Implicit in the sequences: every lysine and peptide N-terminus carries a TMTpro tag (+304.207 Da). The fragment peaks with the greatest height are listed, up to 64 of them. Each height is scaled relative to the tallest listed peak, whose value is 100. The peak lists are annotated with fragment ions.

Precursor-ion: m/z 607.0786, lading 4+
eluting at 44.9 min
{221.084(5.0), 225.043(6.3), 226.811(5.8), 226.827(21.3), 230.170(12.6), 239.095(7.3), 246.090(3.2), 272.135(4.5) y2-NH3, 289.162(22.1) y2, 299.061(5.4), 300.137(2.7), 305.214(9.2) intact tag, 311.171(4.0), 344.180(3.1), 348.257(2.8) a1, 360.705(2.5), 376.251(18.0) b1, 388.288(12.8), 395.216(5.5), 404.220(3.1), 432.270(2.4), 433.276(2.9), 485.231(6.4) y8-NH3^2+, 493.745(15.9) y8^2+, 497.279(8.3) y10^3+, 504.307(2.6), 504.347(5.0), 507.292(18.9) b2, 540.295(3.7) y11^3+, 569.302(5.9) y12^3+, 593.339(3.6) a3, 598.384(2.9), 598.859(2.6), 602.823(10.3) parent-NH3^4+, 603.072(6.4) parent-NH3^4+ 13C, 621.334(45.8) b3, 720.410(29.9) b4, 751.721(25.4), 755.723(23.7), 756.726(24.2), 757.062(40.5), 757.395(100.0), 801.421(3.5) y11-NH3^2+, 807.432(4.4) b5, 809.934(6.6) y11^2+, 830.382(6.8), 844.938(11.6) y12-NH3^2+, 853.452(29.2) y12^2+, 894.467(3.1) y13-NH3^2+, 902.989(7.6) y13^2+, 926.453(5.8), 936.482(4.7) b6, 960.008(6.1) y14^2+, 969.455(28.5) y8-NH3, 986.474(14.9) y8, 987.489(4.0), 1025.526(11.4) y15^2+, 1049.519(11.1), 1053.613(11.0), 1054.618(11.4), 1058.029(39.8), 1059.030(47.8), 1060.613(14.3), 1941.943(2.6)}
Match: AMNVSEAKPM(ox)APRENR
Chance of being right: 99%
Mods: oxidation on M10
Mass error: -0.4 ppm
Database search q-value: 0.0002
From protein: Putative RNA-binding protein (rbpA, Q6MN64)
Organism: Bdellovibrio bacteriovorus

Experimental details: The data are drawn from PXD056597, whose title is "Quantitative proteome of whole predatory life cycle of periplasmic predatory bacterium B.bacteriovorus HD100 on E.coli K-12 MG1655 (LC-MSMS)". The specimen is from Bdellovibrio bacteriovorus HD100. Recorded for this sample: strain: HD100 and K-12 MG1655; material: cell pellet; genotype: wild type; medium: Ca/HEPES buffer. Proteins were cut into peptides with trypsin. Instrument of acquisition: Orbitrap Fusion Lumos.